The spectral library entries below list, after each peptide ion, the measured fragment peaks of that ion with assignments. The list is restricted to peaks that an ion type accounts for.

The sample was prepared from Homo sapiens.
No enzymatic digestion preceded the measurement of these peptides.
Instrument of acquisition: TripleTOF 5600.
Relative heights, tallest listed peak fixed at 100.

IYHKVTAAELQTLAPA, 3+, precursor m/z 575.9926
[187.106, 100%] [y2]
[770.439, 27%] [b14(2+)]
[1126.634, 23%] [b10]
[669.365, 21%] [b12-18(2+)]
[1254.698, 21%] [b11]
[110.071, 17%] [imm(H)]
[136.074, 14%] [imm(Y)]
[884.501, 13%] [b8]
[1337.696, 12%] [b12-18]
[678.374, 10%] [b12(2+)]
[169.096, 10%] [y2-18]
[1013.549, 10%] [b9]
[1468.797, 10%] [b13]
[641.392, 9%] [b5]
[414.224, 8%] [b3]
[725.899, 7%] [b13-18(2+)]
[813.481, 6%] [b7]
[734.920, 6%] [b13(2+)]
[266.166, 6%] [int(HK)]
[272.126, 6%] [int(AAE)]
[542.310, 6%] [b4]
Estimated probability: 0.99